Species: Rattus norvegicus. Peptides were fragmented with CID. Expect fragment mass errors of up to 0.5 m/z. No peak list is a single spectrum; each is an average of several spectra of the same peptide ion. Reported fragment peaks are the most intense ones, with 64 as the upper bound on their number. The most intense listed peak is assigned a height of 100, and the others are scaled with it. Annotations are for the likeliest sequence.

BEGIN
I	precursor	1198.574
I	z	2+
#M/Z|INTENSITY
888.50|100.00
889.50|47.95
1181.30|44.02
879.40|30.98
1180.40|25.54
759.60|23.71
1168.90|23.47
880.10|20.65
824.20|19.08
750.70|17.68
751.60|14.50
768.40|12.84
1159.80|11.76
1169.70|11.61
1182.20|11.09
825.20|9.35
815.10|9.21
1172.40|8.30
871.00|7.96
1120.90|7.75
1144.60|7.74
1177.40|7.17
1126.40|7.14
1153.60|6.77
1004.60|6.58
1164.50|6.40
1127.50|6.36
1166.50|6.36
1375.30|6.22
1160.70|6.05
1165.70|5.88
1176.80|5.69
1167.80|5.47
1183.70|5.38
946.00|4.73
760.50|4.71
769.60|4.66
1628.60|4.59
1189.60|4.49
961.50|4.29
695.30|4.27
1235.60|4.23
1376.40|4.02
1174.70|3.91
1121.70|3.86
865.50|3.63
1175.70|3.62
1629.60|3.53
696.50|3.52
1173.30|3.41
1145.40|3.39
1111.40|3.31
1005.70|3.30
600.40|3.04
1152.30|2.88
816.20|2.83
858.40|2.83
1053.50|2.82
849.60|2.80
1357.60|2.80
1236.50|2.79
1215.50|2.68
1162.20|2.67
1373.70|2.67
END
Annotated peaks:
600.40 y(5)
759.60 y(13)(2+)
768.40 y(7)
769.60 y(7)+i
815.10 b(14)(2+) or y(14)-18(2+)
824.20 y(14)(2+)
879.40 b(8)
888.50 y(15)(2+)
946.00 y(16)(2+)
1004.60 y(9)-17
1005.70 y(9)-17+i
1144.60 b(10)
1145.40 b(10)+i
1181.30 y(10)
1182.20 y(10)+i
1189.60 p-18(2+)
1215.50 b(11)
1235.60 y(11)-17
1236.50 y(11)-17+i
1357.60 b(12)-18
1628.60 b(14)
1629.60 b(14)+i
Hits:
* GSFITDEEQHAC(cam)PRPAPQLSR 0.99
Modified residues: carbamidomethylation on C12
Chemical formula: C101H158N32O34S
Theoretical neutral mass: 2395.1339 Da
Bond coverage: 8 of 20
Organism: Rattus norvegicus
Stretches of unproven order: G1-T5, Q9-H10, C12-R14, P15-A16, P17-R21